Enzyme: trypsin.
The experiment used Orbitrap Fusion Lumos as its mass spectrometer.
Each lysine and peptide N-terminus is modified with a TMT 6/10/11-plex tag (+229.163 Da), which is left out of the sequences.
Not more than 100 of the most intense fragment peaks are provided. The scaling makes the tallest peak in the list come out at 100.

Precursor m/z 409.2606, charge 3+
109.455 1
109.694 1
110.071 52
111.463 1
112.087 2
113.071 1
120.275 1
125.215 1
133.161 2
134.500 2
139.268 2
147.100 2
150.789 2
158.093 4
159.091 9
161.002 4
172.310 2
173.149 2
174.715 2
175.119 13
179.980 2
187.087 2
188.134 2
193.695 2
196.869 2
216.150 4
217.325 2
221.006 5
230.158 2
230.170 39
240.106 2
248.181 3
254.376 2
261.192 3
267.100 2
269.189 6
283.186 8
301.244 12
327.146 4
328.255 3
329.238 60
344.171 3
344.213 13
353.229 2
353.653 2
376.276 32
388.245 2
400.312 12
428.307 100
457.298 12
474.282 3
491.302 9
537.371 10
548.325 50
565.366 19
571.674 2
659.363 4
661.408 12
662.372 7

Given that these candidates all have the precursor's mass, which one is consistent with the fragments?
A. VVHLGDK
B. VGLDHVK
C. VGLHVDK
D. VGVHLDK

Option: A; peptide: VVHLGDK.

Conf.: 98%
Peaks accounted for: 110.071 (immonium H), 230.170 (whole tag), 283.186 (b3^2+), 301.244 (a1), 329.238 (b1), 376.276 (y1), 400.312 (a2), 428.307 (b2), 491.302 (y2), 537.371 (a3), 548.325 (y3), 565.366 (b3), 661.408 (y4)